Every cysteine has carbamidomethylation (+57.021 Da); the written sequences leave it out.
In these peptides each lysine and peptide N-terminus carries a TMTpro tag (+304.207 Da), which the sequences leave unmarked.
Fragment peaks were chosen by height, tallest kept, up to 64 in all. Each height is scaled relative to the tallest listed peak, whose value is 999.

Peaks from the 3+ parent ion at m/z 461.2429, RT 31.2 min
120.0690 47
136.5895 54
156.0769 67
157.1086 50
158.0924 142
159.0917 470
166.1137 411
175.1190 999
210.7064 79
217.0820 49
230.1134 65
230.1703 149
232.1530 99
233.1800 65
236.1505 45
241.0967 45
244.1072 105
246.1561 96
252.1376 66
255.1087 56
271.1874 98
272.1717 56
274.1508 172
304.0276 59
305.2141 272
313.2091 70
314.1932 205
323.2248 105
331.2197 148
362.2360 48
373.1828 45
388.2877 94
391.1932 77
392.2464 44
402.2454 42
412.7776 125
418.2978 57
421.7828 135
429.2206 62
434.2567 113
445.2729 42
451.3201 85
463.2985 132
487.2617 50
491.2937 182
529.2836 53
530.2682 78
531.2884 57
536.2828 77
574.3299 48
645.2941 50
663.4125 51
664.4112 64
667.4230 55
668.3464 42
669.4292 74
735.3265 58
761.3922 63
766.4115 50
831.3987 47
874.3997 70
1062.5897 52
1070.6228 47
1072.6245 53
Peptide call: WTQDTDRR
Probability correct: 0.99
PTMs: only the fixed ones
Elemental formula: C52[13C]7H93N17[15N]2O19
Precursor mass error: -0.1 ppm
Bonds covered: 4 of 7
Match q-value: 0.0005
Protein match: Beta-glucuronidase (Gusb, P06760)
Taxon: Rattus norvegicus
Fragment assignments: 157.1086 is y1-H2O; 158.0924 is y1-NH3; 159.0917 is Imm-W; 166.1137 is y2++; 175.1190 is y1; 217.0820 is int. DT; 230.1134 is int. TQ; 274.1508 is y4++; 305.2141 is tag ion; 313.2091 is y2-H2O; 314.1932 is y2-NH3; 331.2197 is y2; 373.1828 is int. TDR; 429.2206 is y3-NH3; 463.2985 is a1; 491.2937 is b1; 529.2836 is y4-H2O; 530.2682 is y4-NH3; 574.3299 is b2-H2O; 645.2941 is y5-NH3; 874.3997 is y7-NH3

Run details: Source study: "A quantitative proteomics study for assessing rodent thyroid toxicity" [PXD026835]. The sample is from Rattus norvegicus. The sample: strain: Wistar (RjHan:WI), male; material: liver; fraction: 2. Proteolytic enzyme: trypsin. Acquired on Q Exactive HF with HCD.